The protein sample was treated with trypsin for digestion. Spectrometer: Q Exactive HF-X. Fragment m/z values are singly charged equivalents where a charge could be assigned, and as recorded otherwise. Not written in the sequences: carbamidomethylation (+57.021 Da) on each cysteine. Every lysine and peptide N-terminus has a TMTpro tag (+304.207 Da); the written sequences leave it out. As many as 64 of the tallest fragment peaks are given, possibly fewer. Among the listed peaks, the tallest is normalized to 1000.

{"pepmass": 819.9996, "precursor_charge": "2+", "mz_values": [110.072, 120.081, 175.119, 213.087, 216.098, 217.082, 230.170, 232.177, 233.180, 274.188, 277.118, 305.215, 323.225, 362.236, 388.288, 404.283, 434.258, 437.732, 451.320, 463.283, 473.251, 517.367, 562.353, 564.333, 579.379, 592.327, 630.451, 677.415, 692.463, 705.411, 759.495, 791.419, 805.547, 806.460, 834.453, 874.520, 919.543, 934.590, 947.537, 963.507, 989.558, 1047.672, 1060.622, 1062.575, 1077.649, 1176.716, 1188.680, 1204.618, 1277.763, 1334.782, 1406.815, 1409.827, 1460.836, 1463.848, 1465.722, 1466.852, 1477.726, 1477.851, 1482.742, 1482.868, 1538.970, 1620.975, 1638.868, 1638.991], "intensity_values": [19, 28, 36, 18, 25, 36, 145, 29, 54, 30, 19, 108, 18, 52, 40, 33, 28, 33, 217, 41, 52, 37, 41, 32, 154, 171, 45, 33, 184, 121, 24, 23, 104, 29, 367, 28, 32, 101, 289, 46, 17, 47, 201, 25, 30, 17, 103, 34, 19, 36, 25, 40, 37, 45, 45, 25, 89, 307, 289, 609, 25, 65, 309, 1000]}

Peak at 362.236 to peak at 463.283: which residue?
The spacing comes out at 101.047. That corresponds to threonine (T), residue mass 101.048.

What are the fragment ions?
305.215 = whole tag; 362.236 = b1; 451.320 = y1; 463.283 = b2; 562.353 = y2-NH3; 564.333 = a3; 579.379 = y2; 592.327 = b3; 677.415 = a4; 692.463 = y3; 705.411 = b4; 805.547 = y4; 806.460 = a5; 834.453 = b5; 919.543 = a6; 934.590 = y5; 947.537 = b6; 1047.672 = y6; 1060.622 = b7; 1176.716 = y7; 1188.680 = b8; 1277.763 = y8; 1638.991 = p

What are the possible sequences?
GTEIEILQK (confidence 99%)